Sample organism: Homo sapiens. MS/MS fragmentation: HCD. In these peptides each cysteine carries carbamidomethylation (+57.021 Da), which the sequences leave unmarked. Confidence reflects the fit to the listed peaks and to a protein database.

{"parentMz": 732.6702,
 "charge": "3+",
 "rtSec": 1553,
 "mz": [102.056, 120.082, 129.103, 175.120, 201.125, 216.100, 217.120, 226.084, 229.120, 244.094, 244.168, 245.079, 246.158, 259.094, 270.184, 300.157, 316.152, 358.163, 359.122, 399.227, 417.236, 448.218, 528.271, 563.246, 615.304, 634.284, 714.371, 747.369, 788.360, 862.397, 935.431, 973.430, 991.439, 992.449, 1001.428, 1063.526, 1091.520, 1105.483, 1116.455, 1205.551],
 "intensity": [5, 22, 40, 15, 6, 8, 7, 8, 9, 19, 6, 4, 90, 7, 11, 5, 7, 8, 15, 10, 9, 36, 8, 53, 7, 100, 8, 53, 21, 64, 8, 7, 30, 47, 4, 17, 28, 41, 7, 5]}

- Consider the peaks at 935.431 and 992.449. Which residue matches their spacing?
  The difference is 57.018, which corresponds to glycine (G), residue mass 57.021.

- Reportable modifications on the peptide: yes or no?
  No modifications to list.

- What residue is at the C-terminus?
  Arginine (R).

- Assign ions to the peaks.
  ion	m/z
y(1)	175.120
y(2)	246.158
y(4)	448.218
y(5)	563.246
y(6)	634.284
y(7)	747.369
y(8)	862.397
y(9)	991.439
y(10)	1105.483
b(7)	788.360
b(8)	935.431
b(9)	992.449
b(10)	1091.520
y(4)-NH3^2	216.100
y(9)-H2O	973.430
a(10)	1063.526
int. DL-CO	201.125
int. NE-H2O	226.084
int. DL	229.120
int. NE	244.094
int. ED	245.079
int. DLA	300.157
int. EDL	358.163
int. NED	359.122
imm E	102.056
imm F	120.082

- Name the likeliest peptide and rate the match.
  #1 KGDRSEDFGVNEDLADSDAR	99%

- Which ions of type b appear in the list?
  b7, b8, b9 and b10.

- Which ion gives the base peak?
  At m/z 634.284: y(6), corresponding to the last 6 residues (ADSDAR), charge 1+.

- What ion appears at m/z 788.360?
  The ion b(7) accounts for m/z 788.360: the first 7 residues (KGDRSED), charge 1+.

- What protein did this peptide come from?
  Annexin A1 (ANXA1, P04083), residues 185 to 204.